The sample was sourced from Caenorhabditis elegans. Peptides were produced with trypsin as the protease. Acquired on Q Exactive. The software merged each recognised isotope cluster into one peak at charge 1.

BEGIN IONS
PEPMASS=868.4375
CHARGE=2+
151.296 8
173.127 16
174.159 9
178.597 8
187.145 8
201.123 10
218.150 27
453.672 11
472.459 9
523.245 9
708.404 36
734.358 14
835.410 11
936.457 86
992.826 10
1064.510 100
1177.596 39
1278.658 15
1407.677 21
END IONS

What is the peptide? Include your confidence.
LSQETIQTTGSAIQCR (99%)

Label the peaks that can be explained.
m/z 173.127: a(2)
m/z 201.123: b(2)
m/z 734.358: y(7)
m/z 835.410: y(8)
m/z 936.457: y(9)
m/z 1064.510: y(10)
m/z 1177.596: y(11)
m/z 1278.658: y(12)
m/z 1407.677: y(13)

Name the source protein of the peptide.
Pyruvate carboxylase 1 (pyc-1, O17732), residues 357 to 372.